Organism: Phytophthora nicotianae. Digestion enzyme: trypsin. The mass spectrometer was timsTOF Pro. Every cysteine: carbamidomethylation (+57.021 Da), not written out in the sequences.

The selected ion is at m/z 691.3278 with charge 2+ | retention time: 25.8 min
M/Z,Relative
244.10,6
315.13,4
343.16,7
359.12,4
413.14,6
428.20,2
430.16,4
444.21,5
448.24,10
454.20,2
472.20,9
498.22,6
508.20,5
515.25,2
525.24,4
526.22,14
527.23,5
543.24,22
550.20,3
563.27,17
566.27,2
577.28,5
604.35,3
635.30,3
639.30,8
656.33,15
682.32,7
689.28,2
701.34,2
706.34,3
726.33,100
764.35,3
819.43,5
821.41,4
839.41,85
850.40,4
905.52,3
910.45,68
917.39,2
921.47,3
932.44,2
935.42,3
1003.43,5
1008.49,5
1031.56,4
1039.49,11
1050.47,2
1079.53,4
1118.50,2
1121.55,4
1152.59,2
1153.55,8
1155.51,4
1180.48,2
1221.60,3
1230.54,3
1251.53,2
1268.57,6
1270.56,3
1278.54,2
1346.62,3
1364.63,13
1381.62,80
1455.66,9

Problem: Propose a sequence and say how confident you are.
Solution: LDNEAIYDICR (prob. 99%)

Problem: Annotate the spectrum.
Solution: y5 726.33 | y6 839.41 | y7 910.45 | b5 543.24 | y4 563.27 | b6 656.33 | b5-NH3 526.22 | y8 1039.49 | y3 448.24 | b4 472.20 | b6-NH3 639.30 | y9 1153.55 | b3 343.16 | prec-H2O 2+ 682.32 | y10 1268.57 | a4 444.21 | y9 2+ 577.28 | internal DNEA 430.16 | y6-H2O 821.41 | internal NEA 315.13 | internal DNE 359.12 | b5-H2O 525.24 | b4-H2O 454.20 | a5 515.25 | b8-NH3 917.39 | y10-NH3 1251.53